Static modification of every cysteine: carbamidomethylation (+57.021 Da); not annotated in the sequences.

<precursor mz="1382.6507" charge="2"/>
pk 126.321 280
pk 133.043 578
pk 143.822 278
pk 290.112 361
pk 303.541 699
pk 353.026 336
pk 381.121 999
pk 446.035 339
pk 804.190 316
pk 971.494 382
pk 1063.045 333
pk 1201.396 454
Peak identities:
971.494 → y8
381.121 → b3
133.043 → imm C(cam)
Suggested sequence: GYCLPTSITSAEDVEAVFYTDAVQK
Reliability: 60%
Observed mass: 2763.287 Da

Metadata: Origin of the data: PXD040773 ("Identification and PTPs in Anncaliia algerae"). The sample was taken from Anncaliia algerae. Conditions of this sample: material: purified polar tubes from germinated spores; extract: total extract: 2.5% SDS with 100 mM DTT. Digestion enzyme: trypsin. Spectra were acquired by HCD fragmentation; the instrument was Q Exactive HF.